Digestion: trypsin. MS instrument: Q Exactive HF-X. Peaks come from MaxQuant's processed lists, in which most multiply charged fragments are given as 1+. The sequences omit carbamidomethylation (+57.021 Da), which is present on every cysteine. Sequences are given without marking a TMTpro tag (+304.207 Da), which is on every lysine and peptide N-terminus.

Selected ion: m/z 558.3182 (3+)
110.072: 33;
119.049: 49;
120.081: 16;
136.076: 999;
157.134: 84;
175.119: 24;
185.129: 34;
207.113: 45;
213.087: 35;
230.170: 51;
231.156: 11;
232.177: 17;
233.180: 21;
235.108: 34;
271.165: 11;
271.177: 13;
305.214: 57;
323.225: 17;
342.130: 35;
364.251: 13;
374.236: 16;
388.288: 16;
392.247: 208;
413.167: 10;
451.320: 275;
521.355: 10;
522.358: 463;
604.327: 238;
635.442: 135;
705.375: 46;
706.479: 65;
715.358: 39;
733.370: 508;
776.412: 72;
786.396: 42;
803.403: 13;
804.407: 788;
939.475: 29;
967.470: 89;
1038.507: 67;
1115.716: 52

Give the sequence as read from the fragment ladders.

In neutral form, the 3+ precursor at m/z 558.3182 has a mass of 1671.933 Da.

Reading the y ions from the C-terminus, with water plus a proton (19.018) as the start:
y1 451.320: +432.302 = K(+304.21)
y2 522.358: +71.038 = A
y3 635.442: +113.084 = L/I
y4 706.479: +71.037 = A
Gap from the last y ion to MH+: 966.46 = a gap, left open

b-ion ladder, read starting at the N-terminus, from a single proton (1.007):
b1 392.247: +391.240 = S with the terminal +304.21
b3 604.327: +212.080 = perhaps D + P (order unknown)
b4 733.370: +129.043 = E
b5 804.407: +71.037 = A
b6 967.470: +163.063 = Y
b7 1038.507: +71.037 = A
From the final b ion to the full peptide (MH+, water subtracted): 616.42 = a gap, left open

So far the sequence reads S[gap 212.080]EAYALAK, with masses in place of the unread parts. Any L could be I.

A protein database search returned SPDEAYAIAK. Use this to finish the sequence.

212.080 = PD (calculated 212.080)
The whole peptide comes to 1671.933 Da, against 1671.933 measured.

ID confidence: confident, 99%
Peak assignments: 451.320 = y1, 522.358 = y2, 635.442 = y3, 706.479 = y4, 392.247 = b1, 604.327 = b3, 733.370 = b4, 804.407 = b5, 967.470 = b6, 1038.507 = b7, 715.358 = b4-H2O, 786.396 = b5-H2O, 364.251 = a1, 705.375 = a4, 776.412 = a5, 939.475 = a6, 157.134 = internal AI-CO, 185.129 = internal AI, 207.113 = internal AY-CO, 213.087 = internal PD, 235.108 = internal AY, 342.130 = internal PDE, 413.167 = internal PDEA, 136.076 = immonium Y, 305.214 = cleaved tag